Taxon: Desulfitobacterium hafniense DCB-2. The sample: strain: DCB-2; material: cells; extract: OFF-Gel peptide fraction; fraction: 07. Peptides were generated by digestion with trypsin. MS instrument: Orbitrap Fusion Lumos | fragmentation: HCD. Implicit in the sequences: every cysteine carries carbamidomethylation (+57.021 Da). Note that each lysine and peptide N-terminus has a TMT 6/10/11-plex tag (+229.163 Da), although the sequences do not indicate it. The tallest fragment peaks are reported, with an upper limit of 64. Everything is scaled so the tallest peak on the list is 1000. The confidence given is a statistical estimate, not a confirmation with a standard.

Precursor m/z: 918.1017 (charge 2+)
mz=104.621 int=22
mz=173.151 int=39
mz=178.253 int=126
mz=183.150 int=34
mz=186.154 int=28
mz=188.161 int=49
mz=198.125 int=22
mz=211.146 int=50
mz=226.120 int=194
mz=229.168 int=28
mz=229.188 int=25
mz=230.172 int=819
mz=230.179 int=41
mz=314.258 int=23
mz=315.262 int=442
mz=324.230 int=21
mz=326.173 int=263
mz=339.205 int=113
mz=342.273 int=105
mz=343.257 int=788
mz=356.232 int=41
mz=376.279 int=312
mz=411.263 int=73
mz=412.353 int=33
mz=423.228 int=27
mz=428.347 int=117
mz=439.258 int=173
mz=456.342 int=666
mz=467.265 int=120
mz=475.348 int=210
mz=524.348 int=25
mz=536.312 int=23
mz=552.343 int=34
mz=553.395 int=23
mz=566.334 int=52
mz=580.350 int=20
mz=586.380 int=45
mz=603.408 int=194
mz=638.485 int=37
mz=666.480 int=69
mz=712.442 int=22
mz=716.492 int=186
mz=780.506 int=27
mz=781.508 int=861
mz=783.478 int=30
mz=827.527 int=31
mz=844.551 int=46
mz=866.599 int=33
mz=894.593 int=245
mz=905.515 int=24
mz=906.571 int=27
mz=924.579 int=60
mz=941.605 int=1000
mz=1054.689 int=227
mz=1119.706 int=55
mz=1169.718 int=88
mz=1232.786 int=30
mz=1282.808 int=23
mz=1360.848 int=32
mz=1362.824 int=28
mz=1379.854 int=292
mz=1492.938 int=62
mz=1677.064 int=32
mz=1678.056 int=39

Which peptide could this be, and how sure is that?
1. ILPLDIPQLQVK (confident, 99%)

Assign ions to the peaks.
y1 at 376.28; y2 at 475.35; y3 at 603.41; y4 at 716.49; y5 at 844.55; y6 at 941.61; y7 at 1054.69; y8 at 1169.72; y9 at 1282.81; y10 at 1379.85; y11 at 1492.94; b1 at 343.26; b2 at 456.34; b3 at 553.40; b4 at 666.48; b5 at 781.51; b6 at 894.59; b8 at 1119.71; b9 at 1232.79; b10 at 1360.85; y3-17 at 586.38; y5-17 at 827.53; y6-17 at 924.58; y10-17 at 1362.82; a1 at 315.26; a2 at 428.35; a4 at 638.49; a6 at 866.60; internal LP-28 at 183.15; internal PQ-28 at 198.13; internal LP at 211.15; internal PQ at 226.12; internal LPL at 324.23; internal PLD at 326.17; internal IPQ at 339.21; internal LPLD at 439.26; internal PQLQ at 467.27; internal PLDIP at 536.31; internal PQLQV at 566.33; intact tag at 230.17

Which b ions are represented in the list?
b1, b2, b3, b4, b5, b6, b8, b9 and b10.

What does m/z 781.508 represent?
Peak m/z 781.508 -> b5: the first 5 residues (ILPLD), charge 1+.

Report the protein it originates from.
UDP-N-acetylmuramoyl-L-alanyl-D-glutamate--2,6-diaminopimelate ligase (murE, B8FT61), residues 76 to 87.